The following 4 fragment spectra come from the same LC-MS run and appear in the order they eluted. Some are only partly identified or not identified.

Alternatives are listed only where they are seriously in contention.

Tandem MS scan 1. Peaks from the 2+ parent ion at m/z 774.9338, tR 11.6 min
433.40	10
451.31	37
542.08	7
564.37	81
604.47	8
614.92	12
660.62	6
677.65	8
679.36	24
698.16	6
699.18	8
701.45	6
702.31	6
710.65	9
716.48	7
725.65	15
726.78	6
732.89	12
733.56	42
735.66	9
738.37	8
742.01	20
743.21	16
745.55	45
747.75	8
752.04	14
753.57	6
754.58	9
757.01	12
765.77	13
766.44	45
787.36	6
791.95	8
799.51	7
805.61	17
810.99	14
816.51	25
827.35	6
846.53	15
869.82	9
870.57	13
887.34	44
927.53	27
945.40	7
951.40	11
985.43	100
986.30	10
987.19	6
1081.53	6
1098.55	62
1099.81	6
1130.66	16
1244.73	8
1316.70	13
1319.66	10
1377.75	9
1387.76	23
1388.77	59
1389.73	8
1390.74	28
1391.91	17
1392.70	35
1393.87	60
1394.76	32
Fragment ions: 433.40 (y1-H2O) | 451.31 (y1) | 564.37 (y2) | 604.47 (b3) | 679.36 (y3) | 716.48 (b4-NH3) | 733.56 (b4) | 765.77 (prec-H2O++) | 799.51 (y4-NH3) | 816.51 (y4) | 870.57 (b5) | 927.53 (y5-H2O) | 945.40 (y5) | 985.43 (b6) | 986.30 (b6 13C) | 1081.53 (b7-NH3) | 1098.55 (b7) | 1130.66 (y7)
Best candidate: [TMTpro]-NGQEHDIK[TMTpro] [0.99]
Mods: a TMTpro tag on the N-terminus and a TMTpro tag on K8; From protein: Carbamoyl-phosphate synthase [ammonia], mitochondrial (Cps1, Q8C196); Location: 963-970; Precursor neutral mass: 1547.853 Da; Residues the ladder does not order: G2-Q3

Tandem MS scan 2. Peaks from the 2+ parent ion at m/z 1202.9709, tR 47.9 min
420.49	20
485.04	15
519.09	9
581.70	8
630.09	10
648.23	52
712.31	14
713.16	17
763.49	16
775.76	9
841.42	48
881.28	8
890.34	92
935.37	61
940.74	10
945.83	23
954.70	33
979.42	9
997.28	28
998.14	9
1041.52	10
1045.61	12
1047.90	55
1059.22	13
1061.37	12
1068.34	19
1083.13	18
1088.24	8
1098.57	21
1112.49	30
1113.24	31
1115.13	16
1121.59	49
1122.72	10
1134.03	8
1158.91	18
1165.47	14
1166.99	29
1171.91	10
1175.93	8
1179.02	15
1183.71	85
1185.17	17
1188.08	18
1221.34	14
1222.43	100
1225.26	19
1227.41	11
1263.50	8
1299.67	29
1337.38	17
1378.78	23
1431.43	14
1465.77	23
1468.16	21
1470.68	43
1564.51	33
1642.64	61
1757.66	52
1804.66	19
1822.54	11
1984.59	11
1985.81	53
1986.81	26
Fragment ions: 420.49 (b1) | 519.09 (y4) | 648.23 (y5) | 712.31 (b3) | 763.49 (y6) | 841.42 (b4) | 935.37 (y8) | 979.42 (b6-H2O) | 997.28 (b6) | 998.14 (b6 13C) | 1068.34 (b7) | 1165.47 (b8-H2O) | 1183.71 (b8) | 1222.43 (y11) | 1337.38 (y12) | 1470.68 (b11) | 1564.51 (y15) | 1642.64 (b13) | 1757.66 (b14) | 1804.66 (y17-H2O) | 1822.54 (y17) | 1985.81 (y18) | 1986.81 (y18 13C)
Best candidate: [TMTpro]-DYEEVGADSAEGDDEGEEY plus a sodium ion in place of a proton (+21.982 Da), site not determined [0.90]
From protein: Tubulin alpha-1C chain (Tuba1c, P68373); Location: 431-449; Precursor neutral mass: 2403.927 Da

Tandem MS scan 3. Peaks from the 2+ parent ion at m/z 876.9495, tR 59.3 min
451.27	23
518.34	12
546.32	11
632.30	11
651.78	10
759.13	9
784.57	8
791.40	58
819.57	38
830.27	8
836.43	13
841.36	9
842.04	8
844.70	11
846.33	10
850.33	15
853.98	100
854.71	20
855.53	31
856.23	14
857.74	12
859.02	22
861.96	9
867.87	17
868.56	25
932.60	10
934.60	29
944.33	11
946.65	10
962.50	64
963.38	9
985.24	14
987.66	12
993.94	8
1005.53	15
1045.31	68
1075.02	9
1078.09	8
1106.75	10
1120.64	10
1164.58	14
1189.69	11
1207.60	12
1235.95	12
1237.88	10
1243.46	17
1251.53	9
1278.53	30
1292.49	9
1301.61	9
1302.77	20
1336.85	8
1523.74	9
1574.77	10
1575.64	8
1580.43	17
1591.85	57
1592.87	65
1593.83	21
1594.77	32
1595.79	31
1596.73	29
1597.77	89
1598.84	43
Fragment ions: 518.34 (y4) | 791.40 (b5) | 830.27 (y7-NH3) | 867.87 (prec-H2O++) | 962.50 (y8) | 963.38 (y8 13C) | 1005.53 (b7) | 1106.75 (b8) | 1164.58 (y10) | 1278.53 (y11)
Best candidate: [TMTpro]-GLNSDS[Formyl]VTEETLR [0.30]; [TMTpro]-GLNSDSVTEET[Formyl]LR [0.05]; none of these [0.65]
Precursor neutral mass: 1751.884 Da

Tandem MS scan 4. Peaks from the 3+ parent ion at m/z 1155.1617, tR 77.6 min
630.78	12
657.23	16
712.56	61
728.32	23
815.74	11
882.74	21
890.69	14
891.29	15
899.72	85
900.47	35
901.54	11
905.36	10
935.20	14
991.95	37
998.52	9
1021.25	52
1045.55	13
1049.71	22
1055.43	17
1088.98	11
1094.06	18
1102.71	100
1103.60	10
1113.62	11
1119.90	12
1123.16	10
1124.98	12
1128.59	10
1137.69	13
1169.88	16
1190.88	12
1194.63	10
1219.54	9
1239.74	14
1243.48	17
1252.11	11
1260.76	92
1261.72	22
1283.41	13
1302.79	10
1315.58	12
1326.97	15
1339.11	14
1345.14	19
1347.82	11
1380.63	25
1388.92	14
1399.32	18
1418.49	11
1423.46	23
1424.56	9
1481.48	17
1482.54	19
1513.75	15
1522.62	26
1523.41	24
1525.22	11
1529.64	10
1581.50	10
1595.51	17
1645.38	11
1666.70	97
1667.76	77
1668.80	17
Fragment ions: 630.78 (y11++) | 657.23 (y5) | 712.56 (y12++) | 728.32 (y6) | 882.74 (b14++) | 899.72 (y15++) | 935.20 (y16++) | 991.95 (y18++) | 1021.25 (b16++) | 1102.71 (b17++) | 1260.76 (y11) | 1261.72 (y11 13C) | 1423.46 (y12) | 1424.56 (y12 13C) | 1481.48 (b10) | 1482.54 (b10 13C) | 1522.62 (y27++) | 1581.50 (b26++) | 1595.51 (b12) | 1645.38 (b27++) | 1666.70 (b13) | 1667.76 (b13 13C)
Best candidate: [TMTpro]-DGPMC[Trioxidation]MHDNQGGAPNYYPNSFSAPEQQR [0.70]; none of these [0.30]
Precursor neutral mass: 3462.463 Da

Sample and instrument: The sample was taken from Mus musculus. The sample: material: liver; mixed channels: liver from 8 mouse strains (129S1/SvImJ, A/J, C57BL/6J, CAST/EiJ, NOD/ShiLtJ, NZO/HlLtJ, PWK/PhJ, WSB/EiJ). The protease used was trypsin. Peptides were fragmented with CID and the spectra were recorded on Orbitrap Eclipse. Low-resolution MS/MS; allow 0.5 m/z on fragment masses.